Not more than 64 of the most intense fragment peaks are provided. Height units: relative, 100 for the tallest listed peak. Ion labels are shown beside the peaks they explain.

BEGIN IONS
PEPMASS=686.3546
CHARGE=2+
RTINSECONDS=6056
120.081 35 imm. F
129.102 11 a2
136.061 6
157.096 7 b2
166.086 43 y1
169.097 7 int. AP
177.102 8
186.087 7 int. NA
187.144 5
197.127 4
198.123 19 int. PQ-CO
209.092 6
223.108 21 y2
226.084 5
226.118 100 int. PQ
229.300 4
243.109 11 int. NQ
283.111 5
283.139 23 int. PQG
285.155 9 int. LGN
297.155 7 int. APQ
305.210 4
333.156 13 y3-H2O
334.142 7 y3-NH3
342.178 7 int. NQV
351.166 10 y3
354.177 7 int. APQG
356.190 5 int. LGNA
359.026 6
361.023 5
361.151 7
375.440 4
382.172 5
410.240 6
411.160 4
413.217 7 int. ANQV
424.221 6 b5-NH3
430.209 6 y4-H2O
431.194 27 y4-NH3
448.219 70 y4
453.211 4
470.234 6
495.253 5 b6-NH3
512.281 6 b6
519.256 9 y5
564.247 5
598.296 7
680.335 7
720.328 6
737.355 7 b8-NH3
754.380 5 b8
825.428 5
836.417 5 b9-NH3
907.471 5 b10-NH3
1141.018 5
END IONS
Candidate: GVLGNANQVAPQGF [99%]
Elemental formula: C60H94N18O19 | Calculated monoisotopic mass: 1370.6943 Da | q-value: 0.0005 | Protein: Uncharacterized protein (AFUA_4G09310, Q4WPH8) | Residues: 211-224 | Measured neutral mass: 1370.695 Da | Order taken from the database: G1-V2, L3-A6, N7-Q8

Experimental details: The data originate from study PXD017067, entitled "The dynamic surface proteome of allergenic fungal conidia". Protease: trypsin. MS instrument: Q Exactive.